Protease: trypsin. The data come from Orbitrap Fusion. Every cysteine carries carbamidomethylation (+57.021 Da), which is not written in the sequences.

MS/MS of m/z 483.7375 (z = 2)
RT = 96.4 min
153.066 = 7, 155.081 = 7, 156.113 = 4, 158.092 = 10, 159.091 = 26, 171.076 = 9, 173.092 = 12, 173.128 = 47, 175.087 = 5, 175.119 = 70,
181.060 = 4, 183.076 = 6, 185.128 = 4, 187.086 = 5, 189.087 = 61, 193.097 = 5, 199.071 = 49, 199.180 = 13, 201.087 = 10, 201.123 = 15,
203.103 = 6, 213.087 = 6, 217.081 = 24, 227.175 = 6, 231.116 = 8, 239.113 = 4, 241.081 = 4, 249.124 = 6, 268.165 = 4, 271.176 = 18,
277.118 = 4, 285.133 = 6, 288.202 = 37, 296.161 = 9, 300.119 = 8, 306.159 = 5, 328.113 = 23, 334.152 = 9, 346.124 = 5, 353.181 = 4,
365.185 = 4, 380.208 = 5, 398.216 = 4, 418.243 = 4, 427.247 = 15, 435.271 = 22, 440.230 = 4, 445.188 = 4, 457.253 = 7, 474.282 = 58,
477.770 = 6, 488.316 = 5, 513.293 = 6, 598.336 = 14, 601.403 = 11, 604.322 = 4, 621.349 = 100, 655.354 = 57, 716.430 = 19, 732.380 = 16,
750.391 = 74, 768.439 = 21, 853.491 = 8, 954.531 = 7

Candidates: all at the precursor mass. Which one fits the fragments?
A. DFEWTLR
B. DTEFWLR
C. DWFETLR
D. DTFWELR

Choice B (DTEFWLR).

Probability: 99%
Explained peaks: 158.092 = y1-17, 159.091 = W immonium, 175.119 = y1, 189.087 = a2, 199.071 = b2-18, 217.081 = b2, 249.124 = internal EF-28, 271.176 = y2-17, 277.118 = internal EF, 288.202 = y2, 306.159 = internal FW-28, 328.113 = b3-18, 334.152 = internal FW, 346.124 = b3, 457.253 = y3-17, 474.282 = y3, 604.322 = y4-17, 621.349 = y4, 732.380 = y5-18, 750.391 = y5
Looks chimeric with: TVLIATHDLSLIR (3+), giving 201.123 = b2, 488.316 = y4, 601.403 = y5, 716.430 = y6, 853.491 = y7, 954.531 = y8